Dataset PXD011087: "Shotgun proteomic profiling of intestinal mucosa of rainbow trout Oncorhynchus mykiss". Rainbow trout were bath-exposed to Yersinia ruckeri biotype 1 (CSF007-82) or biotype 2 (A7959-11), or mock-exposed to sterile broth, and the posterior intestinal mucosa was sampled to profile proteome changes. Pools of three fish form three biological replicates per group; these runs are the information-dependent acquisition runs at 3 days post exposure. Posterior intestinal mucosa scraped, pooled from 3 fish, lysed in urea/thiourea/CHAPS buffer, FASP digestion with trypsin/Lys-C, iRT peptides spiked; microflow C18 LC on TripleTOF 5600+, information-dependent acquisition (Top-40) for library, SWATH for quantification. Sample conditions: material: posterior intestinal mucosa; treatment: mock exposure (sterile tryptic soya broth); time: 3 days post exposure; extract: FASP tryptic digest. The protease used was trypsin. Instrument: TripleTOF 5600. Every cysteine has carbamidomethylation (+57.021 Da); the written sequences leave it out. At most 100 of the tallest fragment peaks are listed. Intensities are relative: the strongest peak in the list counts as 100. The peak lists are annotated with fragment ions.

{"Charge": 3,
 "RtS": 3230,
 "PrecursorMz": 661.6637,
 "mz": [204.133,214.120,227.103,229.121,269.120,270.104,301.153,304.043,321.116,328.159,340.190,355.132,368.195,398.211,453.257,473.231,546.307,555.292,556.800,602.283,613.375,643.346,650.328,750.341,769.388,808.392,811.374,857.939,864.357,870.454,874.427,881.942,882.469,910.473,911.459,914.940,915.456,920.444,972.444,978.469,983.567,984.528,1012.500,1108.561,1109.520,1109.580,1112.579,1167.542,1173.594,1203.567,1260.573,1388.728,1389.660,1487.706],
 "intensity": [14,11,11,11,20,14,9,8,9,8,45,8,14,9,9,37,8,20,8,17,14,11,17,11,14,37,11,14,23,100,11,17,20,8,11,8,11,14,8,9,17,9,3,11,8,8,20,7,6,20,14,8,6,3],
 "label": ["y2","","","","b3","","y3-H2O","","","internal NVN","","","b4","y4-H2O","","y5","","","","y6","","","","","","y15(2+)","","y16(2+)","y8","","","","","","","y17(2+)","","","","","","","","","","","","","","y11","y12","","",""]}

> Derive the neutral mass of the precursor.
From (m/z − 1.00728) × 3 we get 1981.969 Da.

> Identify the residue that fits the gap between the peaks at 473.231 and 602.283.
Measured gap 129.052 versus residue mass 129.043: a match to glutamate (E).

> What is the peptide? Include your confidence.
GPNVNIKGPELDFEGPDGK
Certainty: 99%

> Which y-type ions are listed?
y2, y5, y6, y8, y11, y12, y15, y16 and y17.

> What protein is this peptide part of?
Neuroblast differentiation-associated protein AHNAK (A0A8C7TLL2), residues 307 to 325.

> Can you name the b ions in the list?
b3 and b4.